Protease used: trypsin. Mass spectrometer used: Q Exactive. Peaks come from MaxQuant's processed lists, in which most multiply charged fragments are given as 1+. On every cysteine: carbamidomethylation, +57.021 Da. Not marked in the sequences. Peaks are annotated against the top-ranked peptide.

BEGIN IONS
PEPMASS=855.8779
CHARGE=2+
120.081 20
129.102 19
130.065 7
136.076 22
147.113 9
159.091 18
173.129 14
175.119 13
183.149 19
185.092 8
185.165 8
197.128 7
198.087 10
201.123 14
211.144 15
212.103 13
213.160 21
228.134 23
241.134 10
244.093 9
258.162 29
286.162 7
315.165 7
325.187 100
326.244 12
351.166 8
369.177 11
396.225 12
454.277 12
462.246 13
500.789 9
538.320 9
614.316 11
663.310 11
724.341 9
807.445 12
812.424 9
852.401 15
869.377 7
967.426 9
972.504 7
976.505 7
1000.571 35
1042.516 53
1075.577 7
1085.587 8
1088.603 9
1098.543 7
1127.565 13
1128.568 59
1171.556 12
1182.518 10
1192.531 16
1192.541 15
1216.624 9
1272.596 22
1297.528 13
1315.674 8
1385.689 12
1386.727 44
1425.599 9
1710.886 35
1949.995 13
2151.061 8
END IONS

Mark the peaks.
- 175.119: y1 +R
- 462.246: y3 +WT
- 724.341: y5 +FD
- 852.401: y6 +Q
- 967.426: y7 +D
- 1182.518: y9 +NT
- 1425.599: y11 +QD
- 258.162: a2
- 120.081: immonium F
- 159.091: immonium W

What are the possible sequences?
WVQDNTDQFDWTR (0.99)

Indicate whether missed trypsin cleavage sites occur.
None.

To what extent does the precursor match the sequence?
Computed m/z 855.8790, giving -1.3 ppm error.

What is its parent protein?
Uncharacterized protein (NEMVEDRAFT_v1g198667, A7RL30), residues 3522 to 3534.